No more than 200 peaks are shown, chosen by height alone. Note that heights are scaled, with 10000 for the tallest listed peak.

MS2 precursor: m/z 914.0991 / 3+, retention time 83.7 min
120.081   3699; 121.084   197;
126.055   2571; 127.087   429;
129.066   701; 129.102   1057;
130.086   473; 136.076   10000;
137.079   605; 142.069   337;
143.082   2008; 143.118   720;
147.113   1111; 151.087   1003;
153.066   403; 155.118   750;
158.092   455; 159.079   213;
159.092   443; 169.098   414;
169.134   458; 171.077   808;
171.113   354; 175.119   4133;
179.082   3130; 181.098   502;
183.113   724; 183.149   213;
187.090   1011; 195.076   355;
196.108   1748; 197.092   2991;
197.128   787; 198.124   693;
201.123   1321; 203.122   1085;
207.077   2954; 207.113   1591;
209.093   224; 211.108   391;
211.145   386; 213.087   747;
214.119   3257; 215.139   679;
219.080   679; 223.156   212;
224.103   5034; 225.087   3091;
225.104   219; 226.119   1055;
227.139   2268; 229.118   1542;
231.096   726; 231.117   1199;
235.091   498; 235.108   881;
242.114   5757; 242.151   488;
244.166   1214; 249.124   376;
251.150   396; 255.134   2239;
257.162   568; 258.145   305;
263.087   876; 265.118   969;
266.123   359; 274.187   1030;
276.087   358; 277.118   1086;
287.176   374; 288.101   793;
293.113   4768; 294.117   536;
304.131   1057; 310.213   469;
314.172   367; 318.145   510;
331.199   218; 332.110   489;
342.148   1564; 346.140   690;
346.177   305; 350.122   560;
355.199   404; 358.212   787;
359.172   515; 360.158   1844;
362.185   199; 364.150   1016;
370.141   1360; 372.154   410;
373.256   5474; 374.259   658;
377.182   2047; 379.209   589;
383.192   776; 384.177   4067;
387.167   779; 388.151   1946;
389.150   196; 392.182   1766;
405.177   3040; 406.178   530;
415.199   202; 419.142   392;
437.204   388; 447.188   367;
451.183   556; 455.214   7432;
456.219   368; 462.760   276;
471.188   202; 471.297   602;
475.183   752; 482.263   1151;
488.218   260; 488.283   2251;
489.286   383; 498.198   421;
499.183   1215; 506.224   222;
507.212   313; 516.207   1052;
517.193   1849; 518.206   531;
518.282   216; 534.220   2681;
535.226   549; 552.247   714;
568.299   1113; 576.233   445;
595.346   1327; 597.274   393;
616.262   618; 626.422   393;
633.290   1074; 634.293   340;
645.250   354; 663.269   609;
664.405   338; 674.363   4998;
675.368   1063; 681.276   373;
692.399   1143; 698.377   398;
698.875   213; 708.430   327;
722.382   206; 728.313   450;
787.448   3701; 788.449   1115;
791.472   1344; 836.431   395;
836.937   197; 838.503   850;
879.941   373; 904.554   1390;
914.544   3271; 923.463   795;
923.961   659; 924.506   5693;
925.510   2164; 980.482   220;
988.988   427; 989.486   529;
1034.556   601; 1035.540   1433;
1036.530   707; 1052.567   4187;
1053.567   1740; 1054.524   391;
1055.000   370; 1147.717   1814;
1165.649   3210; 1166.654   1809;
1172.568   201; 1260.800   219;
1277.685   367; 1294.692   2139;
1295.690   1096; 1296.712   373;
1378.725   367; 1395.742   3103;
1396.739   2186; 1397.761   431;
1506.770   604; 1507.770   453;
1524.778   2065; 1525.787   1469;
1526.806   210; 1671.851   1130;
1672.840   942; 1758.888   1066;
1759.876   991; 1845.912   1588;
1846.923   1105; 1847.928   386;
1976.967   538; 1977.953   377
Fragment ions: y1 +R at 175.119; y2 +V at 274.187; y3 +V at 373.256; y4 +D at 488.283; y5 +W at 674.363; y6 +L at 787.448; y7 +H at 924.506; y7(2+) at 462.760; y8 +Q at 1052.567; y9 +I at 1165.649; y10 +E at 1294.692; y11 +T at 1395.742; y11(2+) at 698.377; y12 +E at 1524.778; y13 +F at 1671.851; y13(2+) at 836.431; y14 +S at 1758.888; y14(2+) at 879.941; y15 +S at 1845.912; y15(2+) at 923.463; y16 +M at 1976.967; y16(2+) at 988.988; b1 +[+42.0106]-Q at 171.077; b2 +A at 242.114; b3 +Y at 405.177; b4 +E at 534.220; b5 +V at 633.290; y1-NH3 at 158.092; y2-NH3 at 257.162; y8-H2O at 1034.556; y8-NH3 at 1035.540; y11-NH3 at 1378.725; y12-H2O at 1506.770; b2-H2O at 224.103; b2-NH3 at 225.087; b3-H2O at 387.167; b3-NH3 at 388.151; b4-H2O at 516.207; b4-NH3 at 517.193; b5-NH3 at 616.262; a1 at 143.082; a2 at 214.119; a3 at 377.182; a4 at 506.224; internal EV-CO at 201.123; internal VM-CO at 203.122; internal AY-CO at 207.113; internal EV-H2O at 211.108; internal ET-H2O at 213.087; internal MS at 219.080; internal HL-CO at 223.156; internal EV at 229.118; internal ET at 231.096; internal VM at 231.117; internal MM-CO at 235.091; internal AY at 235.108; internal IQ at 242.151; internal FE-CO at 249.124; internal HL at 251.150; internal MM at 263.087; internal YE-CO at 265.118; internal QH at 266.123; internal FE at 277.118; internal YE at 293.113; internal DVV at 314.172; internal MMS-H2O at 332.110; internal EVM-H2O at 342.148; internal AYE-H2O at 346.140; internal MMS at 350.122; internal EVM at 360.158; internal AYE at 364.150; internal IQH at 379.209; internal YEV at 392.182; internal LWD at 415.199; internal SSFE at 451.183; internal FETE at 507.212; immonium F at 120.081; immonium Y at 136.076; immonium W at 159.092; immonium F isotope at 121.084; immonium Y isotope at 137.079; internal YE isotope at 294.117; y3 isotope at 374.259; b3-NH3 isotope at 389.150; b3 isotope at 406.178; y4 isotope at 489.286; b4 isotope at 535.226; b5 isotope at 634.293; y5 isotope at 675.368; y11(2+) isotope at 698.875; y6 isotope at 788.449; y13(2+) isotope at 836.937; y15(2+) isotope at 923.961; y7 isotope at 925.510; y16(2+) isotope at 989.486; y8 isotope at 1053.567; y9 isotope at 1166.654; y10 isotope at 1295.690; y11 isotope at 1396.739; y12-H2O isotope at 1507.770; y12 isotope at 1525.787; y13 isotope at 1672.840; y15 isotope at 1846.923; y15 2nd isotope at 1847.928
Sequences that fit:
  [+42.0106]-QAYEVMMSSFETEIQHLWDVVR | likely, 65%
Neutral mass: 2739.275 Da

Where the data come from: Organism(s): Treponema denticola ATCC 35405. Label-free proteomics of Treponema denticola outer membrane vesicles and cellular fractions to localise outer membrane proteins and lipoproteins. Whole cell samples are compared with other fractions across replicates. Sample conditions: strain: ATCC 35405. Digestion of the proteins employed trypsin. Instrument: Q Exactive, HCD.